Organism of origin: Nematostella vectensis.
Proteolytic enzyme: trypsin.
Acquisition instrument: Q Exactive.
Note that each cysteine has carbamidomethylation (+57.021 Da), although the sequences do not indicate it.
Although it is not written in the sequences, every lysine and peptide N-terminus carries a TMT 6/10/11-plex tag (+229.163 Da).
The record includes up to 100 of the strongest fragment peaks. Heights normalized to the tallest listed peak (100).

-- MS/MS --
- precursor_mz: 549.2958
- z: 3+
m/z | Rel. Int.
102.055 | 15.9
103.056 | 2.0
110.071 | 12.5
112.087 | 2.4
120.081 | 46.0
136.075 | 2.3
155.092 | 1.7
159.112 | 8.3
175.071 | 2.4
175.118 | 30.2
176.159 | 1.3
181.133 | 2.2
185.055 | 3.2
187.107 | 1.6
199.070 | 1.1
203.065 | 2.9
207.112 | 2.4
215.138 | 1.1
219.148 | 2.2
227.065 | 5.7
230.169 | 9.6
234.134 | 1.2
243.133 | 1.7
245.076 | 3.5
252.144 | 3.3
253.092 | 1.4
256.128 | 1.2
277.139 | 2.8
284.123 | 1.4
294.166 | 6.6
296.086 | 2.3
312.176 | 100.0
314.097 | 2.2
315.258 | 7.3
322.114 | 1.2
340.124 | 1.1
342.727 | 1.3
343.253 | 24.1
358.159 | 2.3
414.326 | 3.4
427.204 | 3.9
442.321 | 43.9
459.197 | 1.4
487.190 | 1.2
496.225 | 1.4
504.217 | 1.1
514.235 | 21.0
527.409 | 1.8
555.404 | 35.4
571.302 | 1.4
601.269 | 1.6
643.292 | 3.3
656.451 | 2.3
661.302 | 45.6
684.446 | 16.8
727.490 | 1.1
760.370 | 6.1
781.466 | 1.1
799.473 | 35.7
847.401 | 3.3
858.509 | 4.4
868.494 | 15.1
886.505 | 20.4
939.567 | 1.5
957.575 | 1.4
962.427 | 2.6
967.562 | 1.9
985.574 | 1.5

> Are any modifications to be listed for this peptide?
Yes. Modification(s): deamidation on N5.

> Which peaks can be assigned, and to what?
imm E 102.055
imm H 110.071
imm R-NH3 112.087
imm F 120.081
int(SV-CO) 159.112
int(N(deam)S-CO) 175.071
y1 175.118
int(N(deam)S-H2O) 185.055
int(SV) 187.107
int(N(deam)S) 203.065
int(LE-CO) 215.138
int(EN(deam)-H2O) 227.065
cleaved tag 230.169
int(LE) 243.133
int(EN(deam)) 245.076
int(DH) 253.092
y2-H2O 294.166
y2 312.176
a1 315.258
int(SDH-H2O) 322.114
int(SDH) 340.124
b1 343.253
int(LEN(deam)) 358.159
a2 414.326
y3 427.204
b2 442.321
int(FSDH) 487.190
y4-H2O 496.225
y4 514.235
a3 527.409
b3 555.404
y5-H2O 643.292
a4 656.451
y5 661.302
b4 684.446
y6 760.370
b5-H2O 781.466
b5 799.473
y7 847.401
a6 858.509
b6-H2O 868.494
b6 886.505
a7 957.575
y8 962.427
b7-H2O 967.562
b7 985.574

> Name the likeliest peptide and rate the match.
IVLEN(deam)SVFSDHR
Match probability: 0.99
Competing matches: none in contention

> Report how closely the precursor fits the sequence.
Calculation gives m/z 549.2964, hence an error of -1.1 ppm.

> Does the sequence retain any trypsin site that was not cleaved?
Missed cleavages: none.